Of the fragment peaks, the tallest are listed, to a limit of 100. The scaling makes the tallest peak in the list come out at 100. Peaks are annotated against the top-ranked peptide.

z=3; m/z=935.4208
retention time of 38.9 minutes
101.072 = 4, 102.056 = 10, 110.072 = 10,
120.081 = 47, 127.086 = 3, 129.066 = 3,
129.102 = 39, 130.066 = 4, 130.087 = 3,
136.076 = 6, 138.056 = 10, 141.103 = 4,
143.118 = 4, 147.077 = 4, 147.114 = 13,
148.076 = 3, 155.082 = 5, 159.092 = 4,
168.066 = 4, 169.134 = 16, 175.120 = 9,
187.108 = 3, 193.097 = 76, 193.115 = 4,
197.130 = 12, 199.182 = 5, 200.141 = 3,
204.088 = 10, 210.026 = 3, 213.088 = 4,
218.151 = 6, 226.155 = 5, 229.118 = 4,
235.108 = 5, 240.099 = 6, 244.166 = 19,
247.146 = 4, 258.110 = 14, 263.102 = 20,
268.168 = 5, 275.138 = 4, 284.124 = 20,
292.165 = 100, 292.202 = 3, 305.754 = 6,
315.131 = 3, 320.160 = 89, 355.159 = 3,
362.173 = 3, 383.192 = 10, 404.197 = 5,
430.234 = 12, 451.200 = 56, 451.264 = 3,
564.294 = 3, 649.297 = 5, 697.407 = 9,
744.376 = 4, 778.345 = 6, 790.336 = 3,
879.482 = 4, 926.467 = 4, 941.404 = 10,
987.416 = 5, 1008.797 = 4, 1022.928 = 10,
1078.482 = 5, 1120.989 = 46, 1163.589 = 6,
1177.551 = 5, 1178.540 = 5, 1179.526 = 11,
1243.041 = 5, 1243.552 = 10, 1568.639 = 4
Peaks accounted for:
y1 +K 147.114
y2 +P 244.166
y3 +C(+57.02) 404.197
y6 +GST 649.297
y7 +E 778.345
y8 +Y 941.404
y9 +H 1078.482
y10 +T 1179.526
y16^2 987.416
y17^2 +A 1022.928
y19^2 +PV 1120.989
y20^2 +L 1177.551
y21^2 +M 1243.041
b2 +(+57.02)-YV 320.160
b3 +M 451.200
b4 +L 564.294
y1-H2O 129.102
y1-NH3 130.087
y2-H2O 226.155
a1 193.097
a2 292.165
int PV-CO 169.134
int PV 197.130
int PVA 268.168
int ADQ 315.131
int PVAD 383.192
Imm-Q 101.072
Imm-E 102.056
Imm-H 110.072
Imm-Y 136.076
y21^2 isotope 1243.552
Top hit: (+57.02)-YVMLPVADQYDC(+57.02)ITHYEGSTC(+57.02)PK
Estimated confidence: 70%
Not ruled out: none in contention
Neutral mass: 2803.241 Da

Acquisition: In terms of species, the sample is from Homo sapiens. The study characterises the protein composition of HDL particles isolated from plasma of non-diabetic hemodialysis patients and compares it with HDL from healthy potential kidney donors. Label-free quantification identifies HDL proteins that are more or less abundant in hemodialysis patients. For digestion, trypsin was used. Instrument used: Q Exactive.